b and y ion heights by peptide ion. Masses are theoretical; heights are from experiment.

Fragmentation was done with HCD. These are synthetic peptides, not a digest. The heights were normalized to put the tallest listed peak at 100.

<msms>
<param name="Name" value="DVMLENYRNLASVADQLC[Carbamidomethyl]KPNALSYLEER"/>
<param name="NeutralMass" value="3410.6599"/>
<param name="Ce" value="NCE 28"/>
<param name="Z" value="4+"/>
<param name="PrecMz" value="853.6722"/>
<productMz>175.119 215.103 304.162 346.143 433.204 459.227 546.288 568.264 588.270 624.806 660.351 703.840 709.352 740.367 796.384 796.909 860.938 909.468 918.451 942.140 953.970 980.505 985.154 1003.504 1022.849 1047.020 1066.529 1082.539 1094.548 1135.520 1191.600 1248.604 1319.641 1479.726 1505.742</productMz>
<relInt>20 62 19 41 15 19 14 11 7 23 24 6 14 28 46 16 20 24 42 8 74 21 33 15 24 57 45 21 17 18 100 10 23 15 7</relInt>
<ion>"y1" "b2" "y2" "b3" "y3" "b4" "y4" "b9^2+" "b5" "b10^2+" "y11^2+" "b12^2+" "y5" "y12^2+" "y6" "y13^2+" "y14^2+" "y7" "y15^2+" "y24^3+" "y16^2+" "y8" "y25^3+" "y17^2+" "y26^3+" "y18^2+" "y27^3+" "y19^2+" "y9" "b9" "y10" "b10" "b11" "y12" "b13"</ion>
</msms>

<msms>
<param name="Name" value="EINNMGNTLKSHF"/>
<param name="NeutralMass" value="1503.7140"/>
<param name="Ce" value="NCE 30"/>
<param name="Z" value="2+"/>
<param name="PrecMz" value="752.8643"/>
<productMz>243.134 303.145 357.177 390.177 471.220 517.758 518.272 574.779 602.260 631.356 631.801 688.343 732.404 846.447 903.468 1034.509 1148.552 1202.583 1262.595</productMz>
<relInt>21 38 13 51 17 6 42 7 13 18 31 9 24 20 100 35 25 6 28</relInt>
<ion>"b2" "y2" "b3" "y3" "b4" "y9^2+" "y4" "y10^2+" "b5" "y5" "y11^2+" "y12^2+" "y6" "y7" "y8" "y9" "y10" "b11" "y11"</ion>
</msms>

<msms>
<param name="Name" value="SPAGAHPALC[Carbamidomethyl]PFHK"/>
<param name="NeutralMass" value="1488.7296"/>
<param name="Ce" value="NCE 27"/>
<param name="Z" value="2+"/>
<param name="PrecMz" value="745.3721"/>
<productMz>147.113 185.092 284.172 313.151 384.188 481.729 521.247 528.293 553.782 589.300 603.790 617.811 653.330 672.319 688.324 689.337 701.856 801.408 802.421 872.445 962.451 969.497 1106.556 1206.572 1234.615 1305.652</productMz>
<relInt>5 5 22 5 16 3 41 17 12 5 4 22 13 27 14 4 11 3 8 6 19 100 23 33 7 8</relInt>
<ion>"y1" "b2" "y2" "b4" "b5" "b10^2+" "b6" "y4" "y9^2+" "y10^2+" "b12^2+" "y11^2+" "y12^2+" "b13^2+" "y5" "b8" "y13^2+" "y6" "b9" "y7" "b10" "y8" "y9" "b12" "y11" "y12"</ion>
</msms>

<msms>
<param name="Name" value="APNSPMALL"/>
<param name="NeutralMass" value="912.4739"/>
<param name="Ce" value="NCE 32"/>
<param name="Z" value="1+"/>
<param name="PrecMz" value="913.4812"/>
<productMz>169.097 245.186 283.140 316.223 370.172 467.225 544.316 598.265 631.348 669.302 782.387 842.444</productMz>
<relInt>16 6 12 8 83 14 100 58 14 59 46 12</relInt>
<ion>"b2" "y2" "b3" "y3" "b4" "b5" "y5" "b6" "y6" "b7" "b8" "y8"</ion>
</msms>

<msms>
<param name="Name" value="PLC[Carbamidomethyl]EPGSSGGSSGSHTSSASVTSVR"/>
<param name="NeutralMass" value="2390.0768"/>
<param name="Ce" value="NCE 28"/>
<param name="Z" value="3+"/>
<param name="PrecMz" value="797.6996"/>
<productMz>175.119 211.144 361.219 371.175 462.267 500.217 561.336 566.291 597.270 609.807 638.318 648.367 681.834 699.291 719.405 725.350 741.324 749.815 753.861 782.372 793.331 806.437 825.888 828.356 869.404 893.469 897.914 942.399 946.441 994.516 1010.962 1090.977 1131.575 1147.519 1218.607 1260.516 1275.629</productMz>
<relInt>4 14 1 19 3 30 1 3 1 1 1 3 1 3 2 1 1 4 1 6 1 4 5 1 3 8 8 1 100 8 9 18 2 4 1 1 2</relInt>
<ion>"y1" "b2" "y3" "b3" "y4" "b4" "y5" "y11^2+" "b5" "y12^2+" "y13^2+" "y6" "y14^2+" "b15^2+" "y7" "y15^2+" "b7" "b16^2+" "y16^2+" "y17^2+" "b17^2+" "y8" "y18^2+" "b8" "y19^2+" "y9" "y20^2+" "b10" "y21^2+" "y10" "y22^2+" "y23^2+" "y11" "y24^2+" "y12" "b14" "y13"</ion>
</msms>

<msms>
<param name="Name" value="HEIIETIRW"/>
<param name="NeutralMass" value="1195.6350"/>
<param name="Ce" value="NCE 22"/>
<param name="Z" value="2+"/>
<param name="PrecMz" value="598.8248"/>
<productMz>205.097 267.109 361.198 362.187 380.193 474.282 493.277 496.780 530.295 575.330 622.320 704.373 723.367 817.457 836.451 930.541 1059.583</productMz>
<relInt>6 79 3 8 30 3 13 26 2 12 8 22 3 44 3 100 44</relInt>
<ion>"y1" "b2" "y2" "b6^2+" "b3" "y3" "b4" "b8^2+" "y8^2+" "y4" "b5" "y5" "b6" "y6" "b7" "y7" "y8"</ion>
</msms>